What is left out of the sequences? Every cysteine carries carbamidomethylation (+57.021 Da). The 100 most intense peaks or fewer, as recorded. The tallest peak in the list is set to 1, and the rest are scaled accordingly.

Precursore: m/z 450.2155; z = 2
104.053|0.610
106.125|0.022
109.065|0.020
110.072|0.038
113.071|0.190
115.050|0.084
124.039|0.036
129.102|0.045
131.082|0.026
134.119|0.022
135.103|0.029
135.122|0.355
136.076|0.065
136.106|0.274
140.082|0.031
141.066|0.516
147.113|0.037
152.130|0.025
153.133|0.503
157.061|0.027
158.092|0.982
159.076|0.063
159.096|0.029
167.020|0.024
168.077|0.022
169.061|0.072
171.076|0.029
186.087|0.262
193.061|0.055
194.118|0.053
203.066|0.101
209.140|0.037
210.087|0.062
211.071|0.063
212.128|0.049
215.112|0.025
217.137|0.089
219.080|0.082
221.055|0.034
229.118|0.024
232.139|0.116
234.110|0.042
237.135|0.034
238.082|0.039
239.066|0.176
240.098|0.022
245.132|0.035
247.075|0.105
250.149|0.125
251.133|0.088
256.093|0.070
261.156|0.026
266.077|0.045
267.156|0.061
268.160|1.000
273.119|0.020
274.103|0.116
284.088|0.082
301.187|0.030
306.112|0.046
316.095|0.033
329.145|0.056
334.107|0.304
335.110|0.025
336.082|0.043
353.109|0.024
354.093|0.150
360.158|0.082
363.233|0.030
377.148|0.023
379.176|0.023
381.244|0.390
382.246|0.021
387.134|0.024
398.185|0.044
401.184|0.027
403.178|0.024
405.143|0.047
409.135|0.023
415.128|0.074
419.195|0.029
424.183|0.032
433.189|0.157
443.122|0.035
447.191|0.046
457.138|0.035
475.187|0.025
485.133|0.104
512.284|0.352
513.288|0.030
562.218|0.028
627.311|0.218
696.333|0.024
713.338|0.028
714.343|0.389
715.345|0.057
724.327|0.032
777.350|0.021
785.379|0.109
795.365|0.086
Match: NASDMIDK(+6)
Probability correct: 0.99
Elemental formula: C29[13C]6H60N10O15S; Theoretical neutral mass: 898.4162 Da; Precursor mass error: +0.3 ppm; Cleavages seen: 7 of 7; Protein match: ATP synthase F(1) complex subunit gamma, mitochondrial (Atp5f1c, Q91VR2); Protein positions: 263-270; Precursor neutral mass: 898.416 Da; Order not fixed by the main ion series: none
Marked peaks:
104.053 → Imm-M
131.082 → int(AS-CO)
135.122 → y1-H2O
136.106 → y1-NH3
141.066 → int(AS-H2O)
153.133 → y1
158.092 → a2
159.076 → int(AS)
159.096 → a2 M+1
168.077 → b2-H2O
169.061 → b2-NH3
186.087 → b2
203.066 → int(SD)
217.137 → int(MI-CO)
219.080 → int(DM-CO)
229.118 → int(ID)
245.132 → int(MI)
247.075 → int(DM)
250.149 → y2-H2O
251.133 → y2-NH3
256.093 → b3-NH3
268.160 → y2
273.119 → b3
274.103 → int(ASD)
316.095 → int(SDM-H2O)
334.107 → int(SDM)
335.110 → int(SDM) M+1
360.158 → int(DMI)
363.233 → y3-H2O
381.244 → y3
382.246 → y3 M+1
405.143 → int(ASDM)
447.191 → int(SDMI)
475.187 → int(DMID)
512.284 → y4
513.288 → y4 M+1
627.311 → y5
696.333 → y6-H2O
714.343 → y6
715.345 → y6 M+1
785.379 → y7

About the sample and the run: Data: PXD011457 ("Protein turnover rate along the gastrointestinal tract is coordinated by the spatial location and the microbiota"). The biological source of the sample is Mus musculus. Protease used: trypsin. How were the ions fragmented? By HCD.